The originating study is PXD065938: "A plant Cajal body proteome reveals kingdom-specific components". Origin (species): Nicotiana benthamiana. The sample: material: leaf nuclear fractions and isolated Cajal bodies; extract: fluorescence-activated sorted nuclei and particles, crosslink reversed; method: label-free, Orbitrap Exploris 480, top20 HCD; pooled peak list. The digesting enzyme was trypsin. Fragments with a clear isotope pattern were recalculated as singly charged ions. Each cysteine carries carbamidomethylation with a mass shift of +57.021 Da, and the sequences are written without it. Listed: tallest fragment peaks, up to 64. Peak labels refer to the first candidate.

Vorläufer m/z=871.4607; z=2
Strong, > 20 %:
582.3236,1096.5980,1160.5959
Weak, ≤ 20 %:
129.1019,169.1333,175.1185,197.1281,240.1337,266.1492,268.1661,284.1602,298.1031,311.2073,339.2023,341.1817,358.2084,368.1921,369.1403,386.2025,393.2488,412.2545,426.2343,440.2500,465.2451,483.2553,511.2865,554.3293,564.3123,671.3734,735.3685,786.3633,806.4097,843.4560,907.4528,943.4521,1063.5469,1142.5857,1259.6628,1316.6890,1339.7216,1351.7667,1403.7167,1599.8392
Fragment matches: 735.37 y7 | 806.41 y8 +A | 907.45 y9 +T | 1063.55 y11 +GV | 1160.60 y12 +P | 1259.66 y13 +V | 1316.69 y14 +G | 1403.72 y15 +S | 1599.84 y17 +PV | 240.13 b3 +AAP | 339.20 b4 +V | 426.23 b5 +S | 483.26 b6 +G | 582.32 b7 +V | 129.10 y1-18 | 671.37 y7-64 | 843.46 y9-64 | 1096.60 y12-64 | 1142.59 y12-18 | 1339.72 y15-64 | 465.25 b6-18 | 564.31 b7-18 | 311.21 a4 | 554.33 a7 | 169.13 int PV-28 | 197.13 int PV | 266.15 int PVS-18 | 268.17 int APV | 284.16 int PVS | 341.18 int PVSG | 440.25 int PVSGV
Matches:
* AAPVSGVPGVTAPM(ox)SSVAK (0.99)
Molecular formula: C75H128N20O25S
Calculated monoisotopic mass: 1740.9080 Da
Explained intensity: 87%
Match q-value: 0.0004
Precursor neutral mass: 1740.907 Da
Order taken from the database: G9-V10, P13-K19